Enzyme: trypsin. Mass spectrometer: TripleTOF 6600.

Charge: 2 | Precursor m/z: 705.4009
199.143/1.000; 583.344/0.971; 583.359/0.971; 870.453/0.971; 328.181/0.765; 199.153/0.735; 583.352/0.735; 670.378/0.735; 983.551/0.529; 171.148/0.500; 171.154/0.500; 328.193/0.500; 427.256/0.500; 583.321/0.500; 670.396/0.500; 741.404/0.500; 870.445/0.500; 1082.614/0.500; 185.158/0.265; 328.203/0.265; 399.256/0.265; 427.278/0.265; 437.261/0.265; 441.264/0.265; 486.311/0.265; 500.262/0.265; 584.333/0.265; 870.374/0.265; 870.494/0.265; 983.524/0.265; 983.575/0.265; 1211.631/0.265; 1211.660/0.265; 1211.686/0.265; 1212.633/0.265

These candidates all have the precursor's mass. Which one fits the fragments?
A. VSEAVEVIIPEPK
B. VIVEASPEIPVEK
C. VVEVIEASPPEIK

The peptide is VVEVIEASPPEIK (C). Count of matched b and y ions: 1 for A, 1 for B and 11 for C.

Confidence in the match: 0.99
Labelled peaks: 171.148 (a2) | 199.143 (b2) | 328.181 (b3) | 328.193 (int VEV) | 399.256 (a4) | 427.256 (b4) | 486.311 (y4) | 583.344 (y5) | 670.378 (y6) | 741.404 (y7) | 870.453 (y8) | 983.551 (y9) | 1082.614 (y10) | 1211.660 (y11)